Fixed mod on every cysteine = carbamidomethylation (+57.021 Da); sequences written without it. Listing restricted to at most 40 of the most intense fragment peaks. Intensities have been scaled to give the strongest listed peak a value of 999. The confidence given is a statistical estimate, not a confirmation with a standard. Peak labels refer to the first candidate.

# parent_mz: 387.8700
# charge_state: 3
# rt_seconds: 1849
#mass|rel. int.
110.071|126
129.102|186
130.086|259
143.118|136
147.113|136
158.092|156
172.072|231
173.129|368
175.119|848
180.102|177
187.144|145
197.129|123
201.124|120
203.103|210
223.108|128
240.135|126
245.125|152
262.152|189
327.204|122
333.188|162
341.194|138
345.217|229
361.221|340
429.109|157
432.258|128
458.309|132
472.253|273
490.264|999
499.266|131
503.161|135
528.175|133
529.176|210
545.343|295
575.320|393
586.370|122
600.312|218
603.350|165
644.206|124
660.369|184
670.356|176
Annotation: imm(H) 110.071, y1-H2O 129.102, y1-NH3 130.086, y1 147.113, b2 203.103, y3 341.194, y5 499.266, y6 600.312
What it could be:
1) TTLM[Oxidation]VTGTHGK (prob. 0.90)
Modified residues: oxidation on M4
Molecular formula: C48H84N14O17S
Theoretical neutral mass: 1160.5860 Da
Precursor error: +1.9 ppm
Intensity explained: 16%
Protein: UDP-N-acetylmuramate--L-alanine ligase (murC, P9WJL7)
Location: 116-126
Precursor neutral mass: 1160.588 Da
Residues whose order the peaks leave open: L3-V5, G7-T8, H9-G10
Further peaks fit a co-eluting peptide: NGIEVSR (2+, m/z 387.71): b2 172.072, y1 175.119, y2 262.152, y3 361.221, y4 490.264, y5 603.350, y6 660.369

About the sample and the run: The origin of the sample is Mycobacterium tuberculosis H37Rv. Proteolytic enzyme: trypsin. MS used: Orbitrap Eclipse.